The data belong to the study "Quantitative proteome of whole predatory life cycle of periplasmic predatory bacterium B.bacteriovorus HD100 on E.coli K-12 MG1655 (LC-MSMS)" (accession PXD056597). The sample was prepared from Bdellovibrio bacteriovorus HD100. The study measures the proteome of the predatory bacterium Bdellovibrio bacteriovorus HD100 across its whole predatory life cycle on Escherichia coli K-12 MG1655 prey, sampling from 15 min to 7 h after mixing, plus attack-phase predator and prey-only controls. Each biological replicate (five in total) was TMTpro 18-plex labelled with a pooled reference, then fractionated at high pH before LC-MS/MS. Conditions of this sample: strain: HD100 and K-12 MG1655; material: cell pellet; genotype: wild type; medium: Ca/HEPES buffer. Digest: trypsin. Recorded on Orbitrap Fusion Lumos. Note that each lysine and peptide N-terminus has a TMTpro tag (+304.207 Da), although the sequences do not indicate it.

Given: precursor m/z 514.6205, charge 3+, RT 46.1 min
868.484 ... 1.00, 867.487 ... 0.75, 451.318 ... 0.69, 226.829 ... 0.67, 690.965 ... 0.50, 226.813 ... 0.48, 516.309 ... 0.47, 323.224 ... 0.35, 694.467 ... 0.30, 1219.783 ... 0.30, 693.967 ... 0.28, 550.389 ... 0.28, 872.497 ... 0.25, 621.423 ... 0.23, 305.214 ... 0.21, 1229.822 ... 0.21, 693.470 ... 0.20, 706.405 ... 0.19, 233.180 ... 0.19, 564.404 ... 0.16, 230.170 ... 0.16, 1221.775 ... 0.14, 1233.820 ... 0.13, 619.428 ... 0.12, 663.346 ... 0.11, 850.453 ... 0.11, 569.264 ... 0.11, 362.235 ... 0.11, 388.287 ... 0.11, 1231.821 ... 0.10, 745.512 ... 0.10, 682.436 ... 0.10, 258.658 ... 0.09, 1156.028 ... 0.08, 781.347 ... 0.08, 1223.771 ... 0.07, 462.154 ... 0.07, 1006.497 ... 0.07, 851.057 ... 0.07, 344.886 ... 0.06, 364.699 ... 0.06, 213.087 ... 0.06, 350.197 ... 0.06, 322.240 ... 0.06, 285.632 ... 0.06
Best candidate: GPGM(+15.99)EEGLK (confidence 99%)
Theoretical neutral mass: 1540.8416 Da; Precursor error: -1.3 ppm; Cleavages seen: 6 of 8; From protein: 2-dehydro-3-deoxyphosphooctonate aldolase (kdsA, P61653); Protein's organism: Bdellovibrio bacteriovorus; Measured neutral mass: 1540.840 Da; Order taken from the database: P2-G3
Annotation: {"y1+": 451.318, "b3+": 516.309, "y3+": 621.423, "cleaved tag": 305.214, "y2+": 564.404, "b4+": 663.346, "b1+": 362.235}